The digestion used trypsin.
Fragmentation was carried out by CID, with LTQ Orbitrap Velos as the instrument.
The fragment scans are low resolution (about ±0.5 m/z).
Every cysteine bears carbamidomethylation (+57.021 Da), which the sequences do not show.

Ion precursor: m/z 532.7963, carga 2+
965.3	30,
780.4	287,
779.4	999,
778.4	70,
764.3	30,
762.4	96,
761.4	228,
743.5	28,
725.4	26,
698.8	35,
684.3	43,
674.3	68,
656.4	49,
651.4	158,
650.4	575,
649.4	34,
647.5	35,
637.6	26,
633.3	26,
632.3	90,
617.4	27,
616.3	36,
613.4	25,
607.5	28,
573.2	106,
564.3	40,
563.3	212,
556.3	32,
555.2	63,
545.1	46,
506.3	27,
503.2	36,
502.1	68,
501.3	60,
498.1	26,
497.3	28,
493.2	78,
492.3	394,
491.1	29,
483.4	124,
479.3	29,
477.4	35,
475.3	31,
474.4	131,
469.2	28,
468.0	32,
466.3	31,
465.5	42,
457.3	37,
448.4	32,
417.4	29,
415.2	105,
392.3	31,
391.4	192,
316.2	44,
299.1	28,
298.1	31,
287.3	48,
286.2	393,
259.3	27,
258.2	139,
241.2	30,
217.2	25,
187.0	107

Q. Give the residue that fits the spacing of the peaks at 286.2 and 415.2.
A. Between the peaks lies a gap of 129.0, matching glutamate (E), for which the residue mass is 129.0.

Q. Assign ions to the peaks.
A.
779.4 y(7)
650.4 y(6)
492.3 y(4)
286.2 b(2)
780.4 y(7) isotope
761.4 y(7)-H2O
563.3 y(5)
391.4 y(3)
651.4 y(6) isotope
258.2 a(2)
474.4 y(8)-H2O 2+ or y(4)-H2O
483.4 y(8) 2+
573.2 b(5)
415.2 b(3)
632.3 y(6)-H2O
493.2 y(4) isotope
502.1 b(4)
674.3 b(6)
555.2 b(5)-H2O
656.4 b(6)-H2O
564.3 y(5) isotope
392.3 y(3) isotope

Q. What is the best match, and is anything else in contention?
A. VWESATPLR[Label:13C(6)] 99%

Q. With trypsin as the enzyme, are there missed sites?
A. No missed sites.